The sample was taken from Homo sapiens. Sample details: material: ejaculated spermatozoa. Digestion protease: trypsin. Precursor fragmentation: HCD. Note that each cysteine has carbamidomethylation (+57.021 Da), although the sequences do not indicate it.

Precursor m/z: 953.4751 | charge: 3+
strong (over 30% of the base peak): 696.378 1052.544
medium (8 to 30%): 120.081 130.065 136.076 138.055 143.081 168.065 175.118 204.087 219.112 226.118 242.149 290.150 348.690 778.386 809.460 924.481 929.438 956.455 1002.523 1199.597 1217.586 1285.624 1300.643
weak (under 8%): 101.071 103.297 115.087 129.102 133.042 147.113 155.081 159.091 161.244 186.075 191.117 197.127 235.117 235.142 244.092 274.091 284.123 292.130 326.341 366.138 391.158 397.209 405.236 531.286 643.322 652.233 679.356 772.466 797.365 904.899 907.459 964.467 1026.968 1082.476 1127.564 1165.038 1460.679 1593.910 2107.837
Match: FAALQKLDDPGEICTFQDIPSTHVR (prob. 99%)
Monoisotopic mass: 2857.4069 Da | Explained intensity: 65% | Bond coverage: 14 of 24 | From protein: Mucin-6 (MUC6, Q6W4X9) | Taxon: Homo sapiens
Peak annotations:
  101.071 Q immonium
  115.087 AA-CO internal
  120.081 F immonium
  133.042 C(cam) immonium
  143.081 AA internal
  155.081 PG internal
  175.118 y1
  191.117 a2
  219.112 b2
  242.149 LQ internal
  244.092 QD internal
  284.123 PGE internal
  290.150 b3
  348.690 y6^2+
  391.158 FQD internal
  397.209 PGEI internal
  405.236 y7^2+
  531.286 b5
  643.322 b12^2+
  679.356 y6-NH3
  696.378 y6
  772.466 b7
  778.386 y13-H2O^2+
  809.460 y7
  907.459 y8-NH3
  924.481 y8
  1002.523 b9
  1052.544 y9
  1199.597 y10
  1285.624 b12
  1300.643 y11
  1460.679 y12